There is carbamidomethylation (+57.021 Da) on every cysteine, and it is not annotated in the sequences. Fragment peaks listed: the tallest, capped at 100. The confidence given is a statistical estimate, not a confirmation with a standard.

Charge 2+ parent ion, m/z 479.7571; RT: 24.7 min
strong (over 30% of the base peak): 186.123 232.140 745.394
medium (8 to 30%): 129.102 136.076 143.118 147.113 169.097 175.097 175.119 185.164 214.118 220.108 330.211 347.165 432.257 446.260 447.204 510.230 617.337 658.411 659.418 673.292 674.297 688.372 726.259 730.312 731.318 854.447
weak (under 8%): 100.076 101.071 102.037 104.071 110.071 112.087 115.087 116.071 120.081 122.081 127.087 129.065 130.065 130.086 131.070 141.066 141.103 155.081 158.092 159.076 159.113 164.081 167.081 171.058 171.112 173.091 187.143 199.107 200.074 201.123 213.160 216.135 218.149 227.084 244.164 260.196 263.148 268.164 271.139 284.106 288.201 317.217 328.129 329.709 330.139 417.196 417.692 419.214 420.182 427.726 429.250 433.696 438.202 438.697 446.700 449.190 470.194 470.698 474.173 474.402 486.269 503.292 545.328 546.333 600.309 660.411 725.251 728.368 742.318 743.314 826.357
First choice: NVGANAGSLR (99%)
Modified residues: none
Elemental formula: C38H67N15O14
Calculated mass: 957.4992 Da
Error: +0.5 ppm
Bonds covered: 7 of 9
Protein: Peroxidase (AXG93_2334s1100, A0A176W6Y1)
Organism: Marchantia polymorpha
Neutral mass: 957.500 Da
Labelled peaks: immonium R-NH3 (112.087), y1-NH3+ (158.092), y1+ (175.119), a2+ (186.123), b2+ (214.118), b3+ (271.139), y2+ (288.201), int. NAGS (330.139), y4+ (432.257), y5-NH3+ (486.269), y5+ (503.292), b6-NH3+ (510.230), y6-NH3+ (600.309), y6+ (617.337), y7+ (688.372), y8-NH3+ (728.368), y8+ (745.394)

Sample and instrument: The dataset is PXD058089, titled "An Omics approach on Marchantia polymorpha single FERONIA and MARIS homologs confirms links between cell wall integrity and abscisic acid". Origin (species): Marchantia polymorpha. Sample details: run type: fraction series; material: thallus with rhizoids; pooled conditions: Tak-1, Tak-2, Mpfer-1, Mpmri-1; extract: strong cation exchange fractionation; fraction: SCX fraction 6. Enzyme: trypsin. Fragmentation by HCD; spectra measured on Q Exactive Plus.